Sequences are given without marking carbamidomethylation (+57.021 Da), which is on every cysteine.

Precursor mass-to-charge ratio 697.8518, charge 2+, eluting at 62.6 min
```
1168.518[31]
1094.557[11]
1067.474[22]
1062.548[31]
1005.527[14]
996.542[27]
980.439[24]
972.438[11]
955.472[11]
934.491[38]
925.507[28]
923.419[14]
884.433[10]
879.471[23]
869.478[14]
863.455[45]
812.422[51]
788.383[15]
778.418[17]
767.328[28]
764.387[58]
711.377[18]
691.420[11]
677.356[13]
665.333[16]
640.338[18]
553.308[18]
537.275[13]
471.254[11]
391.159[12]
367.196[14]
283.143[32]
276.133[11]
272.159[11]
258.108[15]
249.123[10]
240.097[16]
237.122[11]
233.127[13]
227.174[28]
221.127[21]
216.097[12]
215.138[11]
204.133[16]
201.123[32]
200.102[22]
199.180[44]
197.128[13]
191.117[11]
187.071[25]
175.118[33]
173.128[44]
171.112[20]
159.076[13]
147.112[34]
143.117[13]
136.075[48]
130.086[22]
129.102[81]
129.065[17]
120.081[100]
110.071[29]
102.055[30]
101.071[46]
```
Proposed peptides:
1) LLTSGGVSDENFR (99%)
Modified residues: none
Monoisotopic mass: 1393.6838 Da
Error: +3.8 ppm
Explained intensity: 23%
Bonds covered: 6 of 12
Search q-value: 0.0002
Source protein: Translation initiation factor eIF2B subunit beta (EIF2B2, A0A671UZA7)
Stretches of unproven order: G6-V7, S8-F12
Peak labels: imm(E) (102.06), imm(F) (120.08), y1+ (175.12), a2+ (199.18), b2+ (227.17), y6+ (767.33), y8+ (923.42), y9+ (980.44), y10+ (1067.47), y11+ (1168.52)
Another precursor seems to contribute: DAFGAAVSQSSVTR/2 at m/z 698.35, with b2+ (187.07), b4+ (391.16), y6+ (677.36), y7+ (764.39), y8+ (863.46), y9+ (934.49), y10+ (1005.53), y11+ (1062.55)

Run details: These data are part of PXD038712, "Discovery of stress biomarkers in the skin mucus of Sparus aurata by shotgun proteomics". Organism: Sparus aurata. Experimental condition: material: skin mucus; treatment: hypoxia. The protease here was trypsin. What were the spectra measured on? Q Exactive.